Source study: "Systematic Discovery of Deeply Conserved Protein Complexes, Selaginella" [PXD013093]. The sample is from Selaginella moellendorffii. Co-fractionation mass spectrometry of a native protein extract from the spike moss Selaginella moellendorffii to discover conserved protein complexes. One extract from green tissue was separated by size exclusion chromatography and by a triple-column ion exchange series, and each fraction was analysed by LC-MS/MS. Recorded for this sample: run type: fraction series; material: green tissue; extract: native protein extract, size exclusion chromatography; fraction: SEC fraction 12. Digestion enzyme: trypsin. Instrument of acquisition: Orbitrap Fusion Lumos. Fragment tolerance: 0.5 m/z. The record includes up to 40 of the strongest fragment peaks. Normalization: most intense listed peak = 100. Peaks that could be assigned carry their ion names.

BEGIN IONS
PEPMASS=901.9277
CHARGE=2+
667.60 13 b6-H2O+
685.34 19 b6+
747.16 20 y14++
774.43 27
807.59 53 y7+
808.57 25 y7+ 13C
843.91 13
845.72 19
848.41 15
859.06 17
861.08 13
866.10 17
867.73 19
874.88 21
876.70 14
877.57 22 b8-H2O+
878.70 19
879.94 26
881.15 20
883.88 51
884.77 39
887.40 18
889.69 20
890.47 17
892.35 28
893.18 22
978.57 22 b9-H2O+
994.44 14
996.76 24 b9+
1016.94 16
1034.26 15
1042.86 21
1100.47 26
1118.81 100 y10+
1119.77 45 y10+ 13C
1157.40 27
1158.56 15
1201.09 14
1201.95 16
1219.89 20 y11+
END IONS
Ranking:
  FYGTDTPLTPEAEAYK (fairly high, 90%)
Modified residues: none
Chemical formula: C83H119N17O28
Precursor mass error: -0.1 ppm
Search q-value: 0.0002
From protein: Uncharacterized protein CYP781B1 (CYP781B1, D8S8K1)
Observed mass: 1801.841 Da
Order not shown by the fragments: F1-Y2, G3-D5, P7-T9, P10-K16